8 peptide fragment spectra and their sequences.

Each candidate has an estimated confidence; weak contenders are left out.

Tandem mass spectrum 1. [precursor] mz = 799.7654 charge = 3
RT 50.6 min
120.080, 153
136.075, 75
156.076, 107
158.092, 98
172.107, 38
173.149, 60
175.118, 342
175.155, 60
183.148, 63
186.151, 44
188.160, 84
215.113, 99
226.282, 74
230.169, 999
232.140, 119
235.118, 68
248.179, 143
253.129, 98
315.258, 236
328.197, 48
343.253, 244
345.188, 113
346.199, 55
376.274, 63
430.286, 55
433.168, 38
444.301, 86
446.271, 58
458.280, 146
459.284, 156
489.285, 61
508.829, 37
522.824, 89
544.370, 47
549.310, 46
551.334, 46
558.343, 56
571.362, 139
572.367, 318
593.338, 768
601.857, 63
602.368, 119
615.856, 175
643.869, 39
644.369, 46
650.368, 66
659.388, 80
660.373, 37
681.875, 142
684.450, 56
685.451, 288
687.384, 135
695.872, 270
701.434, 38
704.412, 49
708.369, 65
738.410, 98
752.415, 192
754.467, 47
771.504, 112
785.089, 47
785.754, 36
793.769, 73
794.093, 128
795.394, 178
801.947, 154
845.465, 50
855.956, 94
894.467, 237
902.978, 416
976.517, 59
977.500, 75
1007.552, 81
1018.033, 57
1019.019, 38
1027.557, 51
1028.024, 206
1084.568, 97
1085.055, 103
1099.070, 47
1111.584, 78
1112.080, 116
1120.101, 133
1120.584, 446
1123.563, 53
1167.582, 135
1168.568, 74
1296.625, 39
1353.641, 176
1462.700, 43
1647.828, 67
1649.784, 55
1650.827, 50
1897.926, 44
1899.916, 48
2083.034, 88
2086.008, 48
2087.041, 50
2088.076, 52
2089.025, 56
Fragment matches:
imm F 120.080
y1-NH3 158.092
y1 175.118
y2-NH3 215.113
whole tag 230.169
y2 232.140
a1 315.258
y3-NH3 328.197
b1 343.253
b2 444.301
y4 446.271
b5++ 522.824
b6++ 551.334
b3 558.343
y5 593.338
b7++ 615.856
a4 659.388
b4 687.384
b8++ 695.872
y6 708.369
b9++ 752.415
precursor-H2O+++ 793.769
precursor-NH3+++ 794.093
y7 795.394
b10++ 801.947
b11++ 845.465
y13++ 855.956
y8 894.467
b12++ 902.978
b13++ 976.517
y15++ 977.500
y9 1007.552
b14-H2O++ 1018.033
y16-H2O++ 1019.019
y16++ 1028.024
b16++ 1112.080
y10 1167.582
y11 1296.625
y12 1353.641
Top hit: [+229.1629]-ITNEK[+229.1629]GEC[+57.0215]IVSDFTIGR, 0.99
Matched intensity: 56%; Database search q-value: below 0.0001; Species: Homo sapiens; Observed mass: 2396.274 Da

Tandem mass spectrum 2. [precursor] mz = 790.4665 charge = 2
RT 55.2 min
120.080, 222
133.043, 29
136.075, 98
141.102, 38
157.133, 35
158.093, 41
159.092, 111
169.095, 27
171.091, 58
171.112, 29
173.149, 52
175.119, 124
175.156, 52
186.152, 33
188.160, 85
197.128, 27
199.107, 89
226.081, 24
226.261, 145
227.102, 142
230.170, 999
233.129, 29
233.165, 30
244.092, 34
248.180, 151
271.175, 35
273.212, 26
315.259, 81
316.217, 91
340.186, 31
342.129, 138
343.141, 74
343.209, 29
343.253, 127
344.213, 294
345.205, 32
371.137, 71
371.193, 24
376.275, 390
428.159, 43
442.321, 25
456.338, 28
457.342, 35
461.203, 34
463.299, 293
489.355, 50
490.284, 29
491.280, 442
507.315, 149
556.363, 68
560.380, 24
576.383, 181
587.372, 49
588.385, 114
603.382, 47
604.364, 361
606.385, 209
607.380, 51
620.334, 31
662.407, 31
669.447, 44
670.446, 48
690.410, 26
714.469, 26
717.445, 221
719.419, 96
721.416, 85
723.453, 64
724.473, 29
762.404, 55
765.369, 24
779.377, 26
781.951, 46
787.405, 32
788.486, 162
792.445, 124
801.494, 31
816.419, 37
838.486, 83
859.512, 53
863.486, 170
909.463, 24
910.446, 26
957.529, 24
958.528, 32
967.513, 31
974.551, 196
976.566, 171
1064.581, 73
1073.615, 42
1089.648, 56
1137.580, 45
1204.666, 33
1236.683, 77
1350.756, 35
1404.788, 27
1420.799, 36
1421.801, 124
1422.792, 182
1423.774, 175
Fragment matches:
imm F 120.080
whole tag 230.170
a1 316.217
b1 344.213
int(LAAD) 371.193
y1 376.275
y2-NH3 490.284
b2 491.280
y2 507.315
b3 604.364
y3 606.385
b4 717.445
y4 721.416
precursor-NH3++ 781.951
b5 788.486
y5 792.445
b6 859.512
y6 863.486
b7-NH3 957.529
b7 974.551
y7 976.566
b8 1073.615
y8 1089.648
b9 1204.666
Top hit: [+229.1629]-NFILAADVMK[+229.1629], 0.99
Matched intensity: 49%; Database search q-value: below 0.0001; Species: Homo sapiens; Observed mass: 1578.918 Da

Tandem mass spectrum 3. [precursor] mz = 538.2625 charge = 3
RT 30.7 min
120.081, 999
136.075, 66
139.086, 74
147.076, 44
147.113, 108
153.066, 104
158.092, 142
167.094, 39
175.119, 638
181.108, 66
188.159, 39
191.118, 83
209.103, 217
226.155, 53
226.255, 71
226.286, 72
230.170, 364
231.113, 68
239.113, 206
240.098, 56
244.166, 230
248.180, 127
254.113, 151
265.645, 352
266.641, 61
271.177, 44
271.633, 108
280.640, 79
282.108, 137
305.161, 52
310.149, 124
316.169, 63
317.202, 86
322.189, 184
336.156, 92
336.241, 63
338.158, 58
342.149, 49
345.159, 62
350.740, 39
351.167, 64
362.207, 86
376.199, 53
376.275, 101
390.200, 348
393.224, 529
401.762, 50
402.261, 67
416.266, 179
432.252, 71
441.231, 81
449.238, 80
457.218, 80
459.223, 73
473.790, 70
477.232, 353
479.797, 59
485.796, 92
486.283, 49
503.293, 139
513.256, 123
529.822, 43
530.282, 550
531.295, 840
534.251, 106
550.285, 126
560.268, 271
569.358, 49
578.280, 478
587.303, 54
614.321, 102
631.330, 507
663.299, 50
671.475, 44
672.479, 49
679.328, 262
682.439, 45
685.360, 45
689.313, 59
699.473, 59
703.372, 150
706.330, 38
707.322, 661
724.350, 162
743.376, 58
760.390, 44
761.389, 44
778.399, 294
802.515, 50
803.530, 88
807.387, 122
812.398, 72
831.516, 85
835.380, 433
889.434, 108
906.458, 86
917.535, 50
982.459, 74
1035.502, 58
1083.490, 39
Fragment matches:
imm F 120.081
y1-NH3 158.092
y1 175.119
int(HA-CO) 181.108
int(HA) 209.103
whole tag 230.170
int(TH) 239.113
y4++ 265.645
y2-NH3 305.161
int(THA) 310.149
y5++ 316.169
y2 322.189
a1 362.207
y3-NH3 376.199
b1 390.200
y3 393.224
a2 449.238
int(FTHA) 457.218
b2-H2O 459.223
b2 477.232
y4-NH3 513.256
y4 530.282
a3 550.285
b3-H2O 560.268
b3 578.280
y5 631.330
a4 679.328
b4-H2O 689.313
b4 707.322
y6-H2O 760.390
y6 778.399
a5 807.387
b5 835.380
y7-NH3 889.434
y7 906.458
y8 1035.502
b7 1083.490
Top hit: [+229.1629]-C[+57.0215]STEQFTHAFR, 0.99
Matched intensity: 62%; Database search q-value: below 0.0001; Species: Homo sapiens; Observed mass: 1611.766 Da

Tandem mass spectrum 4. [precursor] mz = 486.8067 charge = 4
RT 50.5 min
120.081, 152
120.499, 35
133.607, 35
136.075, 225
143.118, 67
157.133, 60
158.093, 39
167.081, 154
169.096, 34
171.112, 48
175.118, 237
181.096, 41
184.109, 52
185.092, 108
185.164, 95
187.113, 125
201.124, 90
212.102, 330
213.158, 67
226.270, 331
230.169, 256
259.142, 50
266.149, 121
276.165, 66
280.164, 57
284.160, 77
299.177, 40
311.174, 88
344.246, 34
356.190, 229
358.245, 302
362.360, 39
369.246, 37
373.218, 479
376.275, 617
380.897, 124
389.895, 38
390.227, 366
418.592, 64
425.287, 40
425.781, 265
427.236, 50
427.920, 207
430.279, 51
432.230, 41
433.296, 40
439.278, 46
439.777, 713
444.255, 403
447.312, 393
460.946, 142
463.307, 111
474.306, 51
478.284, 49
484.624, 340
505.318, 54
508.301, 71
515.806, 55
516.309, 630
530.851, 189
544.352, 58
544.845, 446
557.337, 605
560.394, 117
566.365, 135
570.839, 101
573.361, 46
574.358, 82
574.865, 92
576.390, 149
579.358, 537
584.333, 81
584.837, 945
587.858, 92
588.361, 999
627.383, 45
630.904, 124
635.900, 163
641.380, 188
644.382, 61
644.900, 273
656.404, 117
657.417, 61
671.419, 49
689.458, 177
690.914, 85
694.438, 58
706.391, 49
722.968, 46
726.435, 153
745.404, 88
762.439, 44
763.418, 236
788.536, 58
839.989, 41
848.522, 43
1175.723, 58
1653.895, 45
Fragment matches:
imm Y 136.075
y1-NH3 158.093
y1 175.118
y3++ 187.113
whole tag 230.169
y2-NH3 259.142
y2 276.165
y3-NH3 356.190
b2++ 358.245
y3 373.218
b3++ 439.777
y4 444.255
b5++ 544.845
y5 557.337
b6-H2O++ 579.358
b6++ 588.361
b7-H2O++ 635.900
b7++ 644.900
y6 656.404
b8++ 694.438
b6 1175.723
Top hit: [+229.1629]-K[+229.1629]QYPISLVLAPTR, 0.99
Matched intensity: 40%; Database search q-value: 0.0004; Observed mass: 1943.198 Da

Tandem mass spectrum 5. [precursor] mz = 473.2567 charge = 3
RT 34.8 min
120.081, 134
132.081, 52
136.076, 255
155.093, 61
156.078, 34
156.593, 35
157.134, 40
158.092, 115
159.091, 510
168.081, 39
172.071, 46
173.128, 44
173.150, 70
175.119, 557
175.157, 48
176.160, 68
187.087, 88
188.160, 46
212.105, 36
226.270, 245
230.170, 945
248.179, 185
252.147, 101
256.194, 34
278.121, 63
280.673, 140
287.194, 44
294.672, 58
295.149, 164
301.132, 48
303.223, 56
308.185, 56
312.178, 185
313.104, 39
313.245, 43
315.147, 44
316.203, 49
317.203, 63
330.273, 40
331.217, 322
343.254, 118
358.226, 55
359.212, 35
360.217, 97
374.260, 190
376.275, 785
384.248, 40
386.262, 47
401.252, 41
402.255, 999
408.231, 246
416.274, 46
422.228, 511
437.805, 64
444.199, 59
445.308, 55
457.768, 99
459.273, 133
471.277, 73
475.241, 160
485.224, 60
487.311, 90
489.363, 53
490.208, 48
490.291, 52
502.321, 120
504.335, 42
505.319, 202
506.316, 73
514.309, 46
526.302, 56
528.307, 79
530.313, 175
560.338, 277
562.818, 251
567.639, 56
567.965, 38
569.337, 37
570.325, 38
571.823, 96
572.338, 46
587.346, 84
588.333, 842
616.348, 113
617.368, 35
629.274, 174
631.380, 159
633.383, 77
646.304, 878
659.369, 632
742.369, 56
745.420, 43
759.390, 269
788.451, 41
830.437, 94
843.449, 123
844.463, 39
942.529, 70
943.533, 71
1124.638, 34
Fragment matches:
imm Y 136.076
y2++ 156.593
y1-NH3 158.092
imm W 159.091
int(GN) 172.071
y1 175.119
whole tag 230.170
y4++ 295.149
int(YH) 301.132
a1 303.223
y2 312.178
y5-NH3++ 315.147
b1 331.217
a2 374.260
b2-H2O 384.248
b2 402.255
y3 475.241
a3 560.338
b3-H2O 570.325
b3 588.333
y5-NH3 629.274
a4 631.380
y5 646.304
b4 659.369
y6-NH3 742.369
y6 759.390
y7 830.437
b7 943.533
Top hit: [+229.1629]-TAWALGNYHR, 0.99
Matched intensity: 55%; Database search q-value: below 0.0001; Species: Homo sapiens; Observed mass: 1416.748 Da

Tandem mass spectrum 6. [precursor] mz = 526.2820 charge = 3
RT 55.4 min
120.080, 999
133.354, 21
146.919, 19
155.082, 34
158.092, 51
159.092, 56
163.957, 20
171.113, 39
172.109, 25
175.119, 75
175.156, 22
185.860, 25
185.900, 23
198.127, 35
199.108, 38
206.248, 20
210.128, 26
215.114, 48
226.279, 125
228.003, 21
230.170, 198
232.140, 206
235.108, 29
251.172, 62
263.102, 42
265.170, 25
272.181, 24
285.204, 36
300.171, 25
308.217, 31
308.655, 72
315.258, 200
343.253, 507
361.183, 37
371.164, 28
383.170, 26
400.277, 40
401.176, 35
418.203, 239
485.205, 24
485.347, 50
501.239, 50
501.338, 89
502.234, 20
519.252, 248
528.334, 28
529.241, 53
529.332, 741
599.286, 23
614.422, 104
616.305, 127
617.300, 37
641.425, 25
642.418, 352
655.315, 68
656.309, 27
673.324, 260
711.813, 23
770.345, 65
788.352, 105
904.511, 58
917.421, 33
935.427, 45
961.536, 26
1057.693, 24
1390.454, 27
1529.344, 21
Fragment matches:
imm F 120.080
int(GP) 155.082
y1-NH3 158.092
imm W 159.092
int(PT-CO) 171.113
y1 175.119
int(PT) 199.108
y2-NH3 215.114
whole tag 230.170
y2 232.140
int(FD-CO) 235.108
int(FD) 263.102
int(WI) 300.171
y6++ 308.655
a1 315.258
b1 343.253
y3 361.183
y4-NH3 401.176
y4 418.203
y5-H2O 501.239
a2 501.338
y5 519.252
b2 529.332
a3 614.422
y6 616.305
b3 642.418
y7-H2O 655.315
y7 673.324
y8-H2O 770.345
y8 788.352
b5 904.511
y9 935.427
b6 961.536
Top hit: [+229.1629]-IWIFDGPTGEGR, 0.99
Matched intensity: 83%; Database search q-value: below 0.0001; Species: Homo sapiens; Observed mass: 1575.824 Da

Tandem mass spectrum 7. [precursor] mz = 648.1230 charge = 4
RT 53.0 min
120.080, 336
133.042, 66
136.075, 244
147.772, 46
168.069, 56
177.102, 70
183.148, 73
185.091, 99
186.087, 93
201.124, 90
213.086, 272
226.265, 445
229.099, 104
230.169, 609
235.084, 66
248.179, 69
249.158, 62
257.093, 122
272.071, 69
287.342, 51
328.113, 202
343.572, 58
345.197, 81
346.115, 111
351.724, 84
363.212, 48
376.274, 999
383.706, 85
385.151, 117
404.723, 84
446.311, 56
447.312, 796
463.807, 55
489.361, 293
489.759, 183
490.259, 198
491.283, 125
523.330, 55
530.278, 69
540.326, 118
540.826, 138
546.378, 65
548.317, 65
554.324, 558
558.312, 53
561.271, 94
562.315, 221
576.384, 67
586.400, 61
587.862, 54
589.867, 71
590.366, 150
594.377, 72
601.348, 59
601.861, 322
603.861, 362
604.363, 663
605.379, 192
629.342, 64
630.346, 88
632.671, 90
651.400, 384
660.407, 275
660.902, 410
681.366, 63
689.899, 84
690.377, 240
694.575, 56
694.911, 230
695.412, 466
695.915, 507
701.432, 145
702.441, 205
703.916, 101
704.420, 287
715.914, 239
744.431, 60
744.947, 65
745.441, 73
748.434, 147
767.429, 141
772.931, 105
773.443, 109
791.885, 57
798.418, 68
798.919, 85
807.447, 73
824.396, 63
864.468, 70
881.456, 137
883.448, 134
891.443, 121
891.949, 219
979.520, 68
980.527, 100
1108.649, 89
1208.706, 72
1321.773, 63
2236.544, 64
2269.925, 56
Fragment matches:
imm F 120.080
whole tag 230.169
y1 376.274
y2 447.312
b4++ 463.807
y3 546.378
b6++ 601.861
b7++ 651.400
b8++ 715.914
y5 748.434
b9++ 772.931
b10-H2O++ 807.447
Top hit: [+229.1629]-K[+229.1629]IPEFEVENSPLSDVAK[+229.1629], 0.99
Matched intensity: 25%; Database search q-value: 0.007; Species: Homo sapiens; Observed mass: 2588.463 Da

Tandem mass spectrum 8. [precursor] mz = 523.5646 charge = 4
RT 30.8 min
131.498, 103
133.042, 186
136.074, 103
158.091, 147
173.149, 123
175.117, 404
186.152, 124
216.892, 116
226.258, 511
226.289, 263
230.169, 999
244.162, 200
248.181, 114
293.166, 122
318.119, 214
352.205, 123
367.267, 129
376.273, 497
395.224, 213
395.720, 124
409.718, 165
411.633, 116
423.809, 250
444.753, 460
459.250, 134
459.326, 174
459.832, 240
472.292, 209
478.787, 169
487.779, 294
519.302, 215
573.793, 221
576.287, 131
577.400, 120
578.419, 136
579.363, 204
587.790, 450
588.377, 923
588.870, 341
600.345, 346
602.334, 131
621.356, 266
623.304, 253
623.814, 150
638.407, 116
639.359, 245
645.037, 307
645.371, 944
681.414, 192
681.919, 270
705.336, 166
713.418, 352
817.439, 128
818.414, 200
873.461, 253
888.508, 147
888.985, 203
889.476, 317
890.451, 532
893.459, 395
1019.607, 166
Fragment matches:
whole tag 230.169
b3-NH3++ 293.166
y2++ 367.267
y1 376.273
y3++ 423.809
y4++ 459.326
precursor-NH3++++ 519.302
y6-H2O++ 579.363
b8++ 587.790
y6++ 588.377
b3 602.334
b9++ 623.304
y8++ 681.414
y8++ 13C 681.919
b5 817.439
Top hit: [+229.1629]-RESQSVEEALK[+229.1629]K[+229.1629], 0.99
Matched intensity: 31%; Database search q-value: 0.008; Species: Homo sapiens; Observed mass: 2090.229 Da

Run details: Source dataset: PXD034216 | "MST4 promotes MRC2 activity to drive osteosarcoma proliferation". Species sampled: Homo sapiens. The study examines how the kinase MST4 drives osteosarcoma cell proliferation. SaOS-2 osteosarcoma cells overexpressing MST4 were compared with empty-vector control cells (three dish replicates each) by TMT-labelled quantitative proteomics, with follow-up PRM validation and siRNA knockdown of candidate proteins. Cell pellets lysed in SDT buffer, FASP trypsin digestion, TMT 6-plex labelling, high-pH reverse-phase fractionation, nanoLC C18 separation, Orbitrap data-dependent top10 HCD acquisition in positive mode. Enzyme used for proteolysis: trypsin. Fragment spectra were generated by HCD and measured on Orbitrap Fusion.